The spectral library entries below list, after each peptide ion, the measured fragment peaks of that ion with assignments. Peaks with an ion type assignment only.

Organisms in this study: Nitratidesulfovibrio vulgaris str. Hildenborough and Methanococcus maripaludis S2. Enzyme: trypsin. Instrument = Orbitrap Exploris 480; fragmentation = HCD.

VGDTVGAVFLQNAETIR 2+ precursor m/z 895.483
129.103	2	a2
157.098	3	b2
173.129	3	internal TV-CO
175.120	6	y1
183.113	2	internal TV-H2O
199.072	1	internal DT-H2O
201.124	4	internal TV
217.082	3	internal DT
228.135	4	internal VGA
256.094	4	internal GDT-H2O
272.125	10	b3
274.104	7	internal GDT
288.204	2	y2
345.180	3	a4
355.163	24	b4-H2O
373.173	22	b4
375.203	2	internal GAVF
389.254	7	y3
444.250	10	a5
454.231	11	b5-H2O
472.242	8	b5
511.255	3	b6-H2O
518.295	5	y4
529.263	3	b6
572.308	3	y5-NH3
582.290	12	b7-H2O
589.332	7	y5
600.301	13	b7
671.371	2	a8
681.358	6	b8-H2O
699.368	7	b8
703.376	16	y6
813.426	2	y7-H2O
814.410	3	y7-NH3
828.425	2	b9-H2O
831.435	31	y7
846.446	2	b9
886.968	1	prec-NH3++
927.490	2	y8-NH3
944.518	36	y8
959.523	1	b10
1074.560	3	y9-NH3
1091.587	94	y9
1173.630	2	y10-NH3
1190.658	48	y10
1261.693	21	y11
1300.701	1	y12-H2O
1318.716	100	y12
1417.788	13	y13
Assignment confidence: confident, 99%

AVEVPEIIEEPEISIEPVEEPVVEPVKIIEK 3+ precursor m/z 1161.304
102.055	2	immonium E
129.102	2	y1-H2O
143.118	33	a2
169.134	4	internal VP-CO
171.113	52	b2
183.113	6	internal IS-H2O
197.129	4	internal VP
199.108	3	internal PE-CO
201.124	7	internal IS
227.103	21	internal PE
229.119	6	internal VE
272.161	2	a3
300.156	100	b3
326.172	6	internal EVP
340.187	30	internal PEI
371.230	12	y3-H2O
389.240	4	y3
399.225	22	b4
427.220	4	internal PEIS
453.273	11	internal PEII
455.214	8	internal EVPE
469.229	4	internal IEEP
502.326	3	y4
522.294	3	internal PVVEP
582.315	12	internal PEIIE
625.891	8	y11++
630.421	3	y5
651.336	3	internal PVEEPV
669.347	9	internal PEISIE
711.357	33	internal PEIIEE
738.406	7	b7
826.543	16	y7
851.491	4	b8
852.997	10	y15++
853.496	14	y15++ iso1
917.517	3	y16++
918.019	4	y16++ iso1
955.585	8	y8
980.524	2	b9
1017.577	3	y18++
1018.078	6	y18++ iso1
1054.655	5	y9
1109.583	4	b10
1178.651	2	y21-NH3++
1187.163	20	y21++
1187.665	51	y21++ iso1
1243.183	5	y22-NH3++
1250.777	20	y11
1307.702	3	y23-NH3++
1316.208	6	y23++
1372.756	7	y24++
1508.853	4	y13
1533.834	4	y27-NH3++
1542.333	12	y27++
1704.991	11	y15
Assignment confidence: confident, 99%

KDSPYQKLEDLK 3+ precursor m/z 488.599
101.071	13	immonium Q
101.108	5	a1
102.056	4	immonium E
129.103	100	y1-H2O
130.087	23	y1-NH3
136.076	26	immonium Y
147.113	41	y1
185.092	3	internal SP
226.118	5	b2-H2O
227.103	7	b2-NH3
233.128	5	internal PY-CO
242.187	10	y2-H2O
244.130	9	b2
260.198	86	y2
261.125	5	internal PY
313.150	3	b3-H2O
314.136	9	b3-NH3
331.162	9	b3
358.163	10	internal LED
373.227	3	y6++
375.227	12	y3
389.184	10	internal PYQ
428.213	10	b4
428.743	3	y7-NH3++
471.250	3	internal LEDL
471.753	4	b8-H2O++
476.218	3	internal SPYQ
480.760	5	b8++
482.924	20	prec-NH3+++
486.260	15	y4-H2O
504.270	14	y4
536.769	3	b9-NH3++
545.280	3	b9++
558.800	5	y9-NH3++
563.281	3	a5
567.316	22	y9++
574.253	7	b5-NH3
591.279	16	b5
593.792	4	b10-H2O++
594.286	17	b10-NH3++
599.341	4	y5-H2O
601.826	3	y10-H2O++
602.325	3	y10-NH3++
602.800	29	b10++
610.836	10	y10++
617.353	32	y5
659.334	6	b11++
659.835	7	y11-NH3++
668.347	22	y11++
702.314	9	b6-NH3
719.339	15	b6
745.449	26	y6
830.415	4	b7-NH3
847.439	9	b7
855.496	3	y7-H2O
856.478	8	y7-NH3
873.500	7	y7
1036.564	4	y8
Assignment confidence: confident, 99%